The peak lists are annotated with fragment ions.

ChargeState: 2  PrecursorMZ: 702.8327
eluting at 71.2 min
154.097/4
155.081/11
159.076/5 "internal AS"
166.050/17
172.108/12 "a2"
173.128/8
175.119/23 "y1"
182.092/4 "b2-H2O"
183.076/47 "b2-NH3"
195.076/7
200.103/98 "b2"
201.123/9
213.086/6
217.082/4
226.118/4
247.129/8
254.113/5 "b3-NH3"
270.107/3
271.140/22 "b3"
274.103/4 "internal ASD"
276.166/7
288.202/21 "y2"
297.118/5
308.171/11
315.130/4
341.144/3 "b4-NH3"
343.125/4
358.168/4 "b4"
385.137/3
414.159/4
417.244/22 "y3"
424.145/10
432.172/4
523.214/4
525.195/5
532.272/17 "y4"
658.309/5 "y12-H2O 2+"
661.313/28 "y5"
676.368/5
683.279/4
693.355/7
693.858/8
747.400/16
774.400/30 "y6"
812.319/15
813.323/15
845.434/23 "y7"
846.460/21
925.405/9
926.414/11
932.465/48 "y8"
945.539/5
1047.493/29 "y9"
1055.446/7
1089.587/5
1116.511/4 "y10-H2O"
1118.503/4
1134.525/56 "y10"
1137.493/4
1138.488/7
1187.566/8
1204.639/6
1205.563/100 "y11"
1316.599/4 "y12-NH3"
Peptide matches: {"AQASDSAIEDELR": 0.99}
Calculated monoisotopic mass: 1403.6529 Da; Bonds covered: 11 of 12; Source protein: WHEP-TRS domain-containing protein (SPO1866, Q5LSA2); Organism: Ruegeria pomeroyi; Neutral mass: 1403.651 Da; Order not shown by the fragments: A1-Q2
Another precursor seems to contribute: QADGSVVATLGETR, 2+, precursor 702.36. Ions: y2 276.166, b3 315.130, y7 747.400, y8 846.460, y9 945.539, y11 1089.587

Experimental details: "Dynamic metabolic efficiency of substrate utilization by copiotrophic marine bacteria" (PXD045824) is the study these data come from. Species listed for the study: Alteromonas macleodii and Ruegeria pomeroyi DSS-3. Sample details: strain: DSS-3; material: cells; medium: acetate. The peptides come from proteins digested with trypsin. Acquired on Orbitrap Fusion.